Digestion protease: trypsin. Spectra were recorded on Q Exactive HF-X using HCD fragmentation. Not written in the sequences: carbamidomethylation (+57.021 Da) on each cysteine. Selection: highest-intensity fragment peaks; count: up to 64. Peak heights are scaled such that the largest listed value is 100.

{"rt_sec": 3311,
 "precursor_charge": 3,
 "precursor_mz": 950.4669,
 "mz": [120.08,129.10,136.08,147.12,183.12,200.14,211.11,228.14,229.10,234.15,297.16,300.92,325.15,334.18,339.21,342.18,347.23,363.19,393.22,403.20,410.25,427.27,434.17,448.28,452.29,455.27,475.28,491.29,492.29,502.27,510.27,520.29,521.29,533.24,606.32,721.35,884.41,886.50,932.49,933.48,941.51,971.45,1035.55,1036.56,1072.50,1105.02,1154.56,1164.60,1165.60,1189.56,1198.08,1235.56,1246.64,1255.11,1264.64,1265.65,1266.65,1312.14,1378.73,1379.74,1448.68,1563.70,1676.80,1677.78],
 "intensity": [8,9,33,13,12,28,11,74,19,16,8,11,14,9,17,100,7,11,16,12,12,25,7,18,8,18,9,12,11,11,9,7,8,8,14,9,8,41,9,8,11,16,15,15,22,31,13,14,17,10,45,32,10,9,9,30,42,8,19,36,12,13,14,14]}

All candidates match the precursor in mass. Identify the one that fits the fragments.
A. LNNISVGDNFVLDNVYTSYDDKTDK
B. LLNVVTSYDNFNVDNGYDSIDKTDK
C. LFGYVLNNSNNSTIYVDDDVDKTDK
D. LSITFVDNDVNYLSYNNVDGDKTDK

Final answer: A, LNNISVGDNFVLDNVYTSYDDKTDK. Matches (b and y ions) = 17 for A, 5 for B, 4 for C and 4 for D.

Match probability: 99%
Fragment assignments:
ion	m/z
y1	147.12
y3	363.19
y4	491.29
y5	606.32
y6	721.35
y7	884.41
y8	971.45
y9	1072.50
y10	1235.56
y12	1448.68
y13	1563.70
y14	1676.80
y19^2	1105.02
y20^2	1154.56
y21^2	1198.08
b2	228.14
b3	342.18
b4	455.27
y1-18	129.10
y21-17^2	1189.56
b2-17	211.11
b3-17	325.15
a2	200.14
a4	427.27
int. NN	229.10
int. GDNF	434.17
imm F	120.08
imm Y	136.08